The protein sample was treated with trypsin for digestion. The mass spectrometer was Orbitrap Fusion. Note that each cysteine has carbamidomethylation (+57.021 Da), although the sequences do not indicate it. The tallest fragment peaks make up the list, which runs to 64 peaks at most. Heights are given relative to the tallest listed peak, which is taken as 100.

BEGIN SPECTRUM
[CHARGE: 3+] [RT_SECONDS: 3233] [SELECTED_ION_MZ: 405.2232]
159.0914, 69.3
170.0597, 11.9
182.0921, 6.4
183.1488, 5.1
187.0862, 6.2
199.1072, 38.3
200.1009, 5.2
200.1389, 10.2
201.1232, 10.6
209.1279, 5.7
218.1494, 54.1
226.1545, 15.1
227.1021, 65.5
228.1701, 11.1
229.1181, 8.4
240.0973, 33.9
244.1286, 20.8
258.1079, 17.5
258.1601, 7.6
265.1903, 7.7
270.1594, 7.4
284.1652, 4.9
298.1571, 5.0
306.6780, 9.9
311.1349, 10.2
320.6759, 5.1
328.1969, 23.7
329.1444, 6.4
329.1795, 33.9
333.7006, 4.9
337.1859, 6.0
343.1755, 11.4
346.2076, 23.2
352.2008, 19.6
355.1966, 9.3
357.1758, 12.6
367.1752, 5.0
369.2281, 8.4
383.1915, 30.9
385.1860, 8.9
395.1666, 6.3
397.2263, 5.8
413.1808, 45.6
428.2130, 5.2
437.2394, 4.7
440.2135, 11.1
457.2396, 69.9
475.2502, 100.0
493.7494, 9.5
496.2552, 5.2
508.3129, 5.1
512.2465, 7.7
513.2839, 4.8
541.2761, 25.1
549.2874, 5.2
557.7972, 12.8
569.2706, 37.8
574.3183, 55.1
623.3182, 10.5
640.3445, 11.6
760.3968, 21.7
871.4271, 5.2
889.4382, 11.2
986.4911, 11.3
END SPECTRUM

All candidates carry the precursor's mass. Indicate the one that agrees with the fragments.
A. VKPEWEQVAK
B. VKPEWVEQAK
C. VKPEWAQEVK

B
Matched b and y ions: 10 for A, 12 for B and 9 for C.

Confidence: near certain, 99%
Matched peaks:
- 218.1494: y2
- 346.2076: y3
- 475.2502: y4
- 574.3183: y5
- 760.3968: y6
- 889.4382: y7
- 986.4911: y8
- 493.7494: y8++
- 557.7972: y9++
- 228.1701: b2
- 640.3445: b5
- 320.6759: b5++
- 200.1389: y2-H2O
- 201.1232: y2-NH3
- 328.1969: y3-H2O
- 329.1795: y3-NH3
- 457.2396: y4-H2O
- 871.4271: y7-H2O
- 549.2874: y9-NH3++
- 437.2394: b4-NH3
- 623.3182: b5-NH3
- 199.1072: int PE-CO
- 200.1009: int QA
- 226.1545: int KP
- 227.1021: int PE
- 229.1181: int VE
- 240.0973: int EQ-H2O
- 258.1079: int EQ
- 311.1349: int EQA-H2O
- 329.1444: int EQA
- 337.1859: int KPE-H2O
- 355.1966: int KPE
- 357.1758: int VEQ
- 413.1808: int PEW
- 428.2130: int VEQA
- 512.2465: int PEWV
- 541.2761: int KPEW
- 159.0914: imm. W